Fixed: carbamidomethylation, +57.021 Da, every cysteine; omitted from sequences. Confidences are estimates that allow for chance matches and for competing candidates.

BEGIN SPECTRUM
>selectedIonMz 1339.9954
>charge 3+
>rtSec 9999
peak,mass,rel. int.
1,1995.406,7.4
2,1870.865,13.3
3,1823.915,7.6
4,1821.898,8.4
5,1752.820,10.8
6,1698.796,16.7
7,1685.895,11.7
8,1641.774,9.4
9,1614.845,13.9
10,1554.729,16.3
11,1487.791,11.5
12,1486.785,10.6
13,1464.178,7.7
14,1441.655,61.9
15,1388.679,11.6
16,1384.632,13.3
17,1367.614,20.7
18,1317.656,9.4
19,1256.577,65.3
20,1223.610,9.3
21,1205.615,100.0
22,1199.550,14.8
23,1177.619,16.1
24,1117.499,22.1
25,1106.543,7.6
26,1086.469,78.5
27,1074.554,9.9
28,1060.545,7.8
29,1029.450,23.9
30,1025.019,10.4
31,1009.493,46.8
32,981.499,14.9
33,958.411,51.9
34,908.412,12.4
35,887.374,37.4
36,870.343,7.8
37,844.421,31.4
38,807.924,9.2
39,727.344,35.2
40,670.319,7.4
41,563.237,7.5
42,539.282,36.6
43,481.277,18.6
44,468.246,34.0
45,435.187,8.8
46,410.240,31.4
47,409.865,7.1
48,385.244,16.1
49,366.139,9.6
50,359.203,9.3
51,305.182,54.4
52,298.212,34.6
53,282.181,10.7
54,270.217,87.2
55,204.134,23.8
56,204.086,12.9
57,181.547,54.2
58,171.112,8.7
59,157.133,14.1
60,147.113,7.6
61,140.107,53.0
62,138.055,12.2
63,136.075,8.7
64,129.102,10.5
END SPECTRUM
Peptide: K[+56.0262]ISSDLDGHPVPK[+56.0262]QAFTDVATGSLGQGLGAACGMAYTGK
Conf.: 75%
Also possible: [+56.0262]-KISSDLDGHPVPK[+56.0262]QAFTDVATGSLGQGLGAACGMAYTGK (confidence 10%)
Source protein: Transketolase (TKT, P29401) | Position in protein: 102-140 | Protein's organism: Homo sapiens | Observed mass: 4016.964 Da
What each peak is, assuming the first:
147.113,y1
204.134,y2
305.182,y3
468.246,y4
539.282,y5
670.319,y6
727.344,y7
887.374,y8
958.411,y9
1029.450,y10
1086.469,y11
1199.550,y12
1256.577,y13
1384.632,y14
1441.655,y15
1554.729,y16
1641.774,y17
1698.796,y18
1870.865,y20
298.212,b2
385.244,b3
1009.493,b9
1106.543,b10
1205.615,b11
1486.785,b13
1614.845,b14
807.924,b14^2
1685.895,b15
1025.019,b18^2
1074.554,b19^2
1317.656,b25^2
129.102,y1-H2O
870.343,y8-NH3
435.187,y8-H2O^2
1367.614,y14-NH3
1223.610,b23-H2O^2
157.133,a1
270.217,a2
981.499,a9
1177.619,a11
171.112,VA internal
282.181,PK[+56.0262] internal
410.240,PK[+56.0262]Q internal
481.277,PK[+56.0262]QA internal
136.075,Imm-Y
1487.791,b13 13C

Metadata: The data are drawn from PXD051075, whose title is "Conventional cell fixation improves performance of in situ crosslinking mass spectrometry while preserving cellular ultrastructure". Organisms in this study: Escherichia coli and Homo sapiens. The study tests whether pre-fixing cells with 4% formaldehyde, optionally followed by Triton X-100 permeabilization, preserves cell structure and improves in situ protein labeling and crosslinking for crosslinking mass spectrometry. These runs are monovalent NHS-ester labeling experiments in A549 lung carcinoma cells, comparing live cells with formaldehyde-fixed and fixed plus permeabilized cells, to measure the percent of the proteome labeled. Recorded for this sample: strain: A549; material: cells; treatment: 4% formaldehyde fixation; dose: 1 mM labeling reagent; time: 30 min labeling; medium: Ham's F-12K with 10% FBS. Digestion of the proteins employed trypsin. Mass spectrometer: Orbitrap Eclipse. Fragmentation method: HCD.